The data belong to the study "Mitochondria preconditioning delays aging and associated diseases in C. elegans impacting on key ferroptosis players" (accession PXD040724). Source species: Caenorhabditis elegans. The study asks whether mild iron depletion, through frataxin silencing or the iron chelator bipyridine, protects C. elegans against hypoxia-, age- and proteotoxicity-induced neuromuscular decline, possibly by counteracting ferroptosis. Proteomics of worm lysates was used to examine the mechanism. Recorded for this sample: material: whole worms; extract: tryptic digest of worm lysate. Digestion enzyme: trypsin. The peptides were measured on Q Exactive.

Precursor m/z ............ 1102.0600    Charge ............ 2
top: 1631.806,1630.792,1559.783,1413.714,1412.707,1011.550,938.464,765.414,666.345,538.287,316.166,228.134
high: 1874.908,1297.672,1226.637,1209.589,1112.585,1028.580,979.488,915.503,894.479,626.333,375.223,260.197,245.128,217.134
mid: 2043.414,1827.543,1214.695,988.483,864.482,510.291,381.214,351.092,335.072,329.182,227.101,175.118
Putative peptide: LNTPFAFDANTFVVQYDIK (0.99)
Mods: none
Molecular formula: C104H151N23O30
Calculated monoisotopic mass: 2202.0997 Da
Protein match: Calnexin (cnx-1, P34652)
Taxon: Caenorhabditis elegans
Observed mass: 2202.105 Da
Order not shown by the fragments: L1-N2, P4-A6, N10-T11, I18-K19
Peak identities:
260.197 y2
375.223 y3
538.287 y4
666.345 y5
765.414 y6
864.482 y7
1011.550 y8
1226.637 y10
1297.672 y11
1412.707 y12
1559.783 y13
228.134 b2
329.182 b3
979.488 y17-18^2
626.333 b6-18
217.134 internal PF-28
245.128 internal PF
316.166 internal PFA
1413.714 y12 iso1